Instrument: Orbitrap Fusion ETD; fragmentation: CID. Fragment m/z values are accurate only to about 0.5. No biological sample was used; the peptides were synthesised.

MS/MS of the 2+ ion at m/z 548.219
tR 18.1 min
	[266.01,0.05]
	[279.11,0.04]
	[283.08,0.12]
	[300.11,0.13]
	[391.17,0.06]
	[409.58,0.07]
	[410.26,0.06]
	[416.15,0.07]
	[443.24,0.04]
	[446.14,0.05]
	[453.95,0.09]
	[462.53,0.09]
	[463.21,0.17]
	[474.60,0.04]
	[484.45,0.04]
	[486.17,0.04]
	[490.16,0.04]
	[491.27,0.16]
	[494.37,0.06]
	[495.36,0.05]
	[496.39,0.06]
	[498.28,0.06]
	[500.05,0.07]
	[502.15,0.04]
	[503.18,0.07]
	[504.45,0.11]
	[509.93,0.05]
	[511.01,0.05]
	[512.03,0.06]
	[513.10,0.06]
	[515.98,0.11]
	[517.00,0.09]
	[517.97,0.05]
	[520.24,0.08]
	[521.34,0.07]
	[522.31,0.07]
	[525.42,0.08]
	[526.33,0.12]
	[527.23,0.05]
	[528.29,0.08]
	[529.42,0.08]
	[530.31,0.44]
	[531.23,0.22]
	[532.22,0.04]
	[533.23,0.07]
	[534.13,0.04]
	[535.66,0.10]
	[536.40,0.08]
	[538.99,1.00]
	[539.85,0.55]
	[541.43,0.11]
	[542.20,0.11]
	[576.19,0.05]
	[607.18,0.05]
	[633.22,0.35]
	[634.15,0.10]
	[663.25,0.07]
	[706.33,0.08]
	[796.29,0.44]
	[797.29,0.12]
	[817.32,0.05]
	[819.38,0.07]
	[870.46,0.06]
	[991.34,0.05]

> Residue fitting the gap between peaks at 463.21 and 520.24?
Delta = 57.03; match: glycine (G) (residue mass 57.02).

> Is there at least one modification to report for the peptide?
Yes. To be listed: carbamidomethylation on C6.

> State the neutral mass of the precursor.
1094.423 Da, from (m/z − 1.00728) × 2.

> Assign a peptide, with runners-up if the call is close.
NGQYGC[+57.0215]HPY (99%)

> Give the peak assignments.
{"y2": 279.11, "b3-NH3": 283.08, "b3": 300.11, "y3": 416.15, "b4-NH3": 446.14, "b4": 463.21, "y8^2": 491.27, "b5-H2O": 502.15, "b5-NH3": 503.18, "b5": 520.24, "precursor-H2O^2": 538.99, "y4": 576.19, "y5": 633.22, "y5 isotope": 634.15, "b6-NH3": 663.25, "y6": 796.29, "y6 isotope": 797.29, "b7": 817.32}

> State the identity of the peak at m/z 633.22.
m/z 633.22 is assigned as y5, that is, the last 5 residues (GCHPY), charge 1+.

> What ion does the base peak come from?
For m/z 538.99, the assignment is precursor-H2O^2: the whole peptide after loss of water.

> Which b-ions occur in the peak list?
b3, b4, b5 and b7.